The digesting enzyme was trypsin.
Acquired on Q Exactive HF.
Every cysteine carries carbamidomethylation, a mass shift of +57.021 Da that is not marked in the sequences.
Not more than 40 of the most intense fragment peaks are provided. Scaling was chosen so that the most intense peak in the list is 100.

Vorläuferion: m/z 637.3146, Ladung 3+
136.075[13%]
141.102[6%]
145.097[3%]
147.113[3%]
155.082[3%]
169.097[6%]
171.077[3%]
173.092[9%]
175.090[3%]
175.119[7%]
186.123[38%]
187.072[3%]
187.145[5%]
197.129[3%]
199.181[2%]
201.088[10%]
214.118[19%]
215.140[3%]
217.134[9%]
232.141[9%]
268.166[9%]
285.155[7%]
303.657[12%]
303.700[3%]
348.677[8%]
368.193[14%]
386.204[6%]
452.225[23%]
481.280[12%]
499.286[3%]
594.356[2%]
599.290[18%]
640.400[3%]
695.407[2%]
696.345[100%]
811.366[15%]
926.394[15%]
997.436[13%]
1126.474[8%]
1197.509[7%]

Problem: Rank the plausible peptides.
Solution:
1. NVATILTAEADDPFGYGR (confidence 0.99)

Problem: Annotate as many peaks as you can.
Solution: 136.075 is Imm-Y, 145.097 is int(AT-CO), 155.082 is int(AT-H2O), 173.092 is int(AT), 175.119 is y1, 186.123 is a2, 187.072 is int(AD), 187.145 is int(TI-CO), 197.129 is int(TI-H2O), 201.088 is int(AE), 214.118 is b2, 215.140 is int(TI), 232.141 is y2, 285.155 is b3, 348.677 is y6++, 368.193 is b4-H2O, 386.204 is b4, 452.225 is y4, 481.280 is b5-H2O, 499.286 is b5, 594.356 is b6-H2O, 599.290 is y5, 695.407 is b7-H2O, 696.345 is y6, 811.366 is y7, 926.394 is y8, 997.436 is y9, 1126.474 is y10, 1197.509 is y11

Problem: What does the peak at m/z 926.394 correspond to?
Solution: The annotation at m/z 926.394 is y8, which stands for the last 8 residues (DDPFGYGR), charge 1+.

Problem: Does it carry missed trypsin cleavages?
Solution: Missed sites: 0.

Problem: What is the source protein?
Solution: Bifunctional protein GlmU (glmU, Q8DSX2), residues 123 to 140.

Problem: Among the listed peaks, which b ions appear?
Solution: b2, b3, b4 and b5.